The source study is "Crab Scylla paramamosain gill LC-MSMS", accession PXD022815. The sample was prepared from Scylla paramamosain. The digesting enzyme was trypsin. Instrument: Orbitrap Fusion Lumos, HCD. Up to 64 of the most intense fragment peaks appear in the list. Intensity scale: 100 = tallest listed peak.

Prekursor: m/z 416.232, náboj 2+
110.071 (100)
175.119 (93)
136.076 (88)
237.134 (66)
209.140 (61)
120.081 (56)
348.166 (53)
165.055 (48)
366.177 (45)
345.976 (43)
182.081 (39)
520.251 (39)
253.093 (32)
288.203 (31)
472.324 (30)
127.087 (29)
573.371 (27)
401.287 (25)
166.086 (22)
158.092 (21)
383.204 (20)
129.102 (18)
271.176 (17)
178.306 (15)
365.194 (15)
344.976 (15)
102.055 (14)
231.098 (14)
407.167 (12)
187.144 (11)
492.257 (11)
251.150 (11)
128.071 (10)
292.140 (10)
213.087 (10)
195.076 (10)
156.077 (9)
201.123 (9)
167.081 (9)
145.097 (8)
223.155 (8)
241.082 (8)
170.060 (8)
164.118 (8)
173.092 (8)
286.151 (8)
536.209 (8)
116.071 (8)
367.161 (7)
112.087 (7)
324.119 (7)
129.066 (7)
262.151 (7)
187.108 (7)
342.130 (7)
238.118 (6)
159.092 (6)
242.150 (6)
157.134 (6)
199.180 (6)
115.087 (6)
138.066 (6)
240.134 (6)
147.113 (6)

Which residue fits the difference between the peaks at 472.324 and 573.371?
The peaks are 101.047 apart, matching threonine (T) with residue mass 101.048.

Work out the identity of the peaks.
175.119 y(1), 288.203 y(2), 401.287 y(3), 472.324 y(4), 573.371 y(5), 158.092 y(1)-NH3, 271.176 y(2)-NH3, 241.082 b(2)-H2O, 342.130 b(3)-H2O, 102.055 a(1), 231.098 a(2), 112.087 immonium R-NH3

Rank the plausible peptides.
EETALLR
Estimated probability: 90%
Lower-ranked matches: TEEALLR (confidence 10%)
More than one peptide fits the precursor and some of the fragments.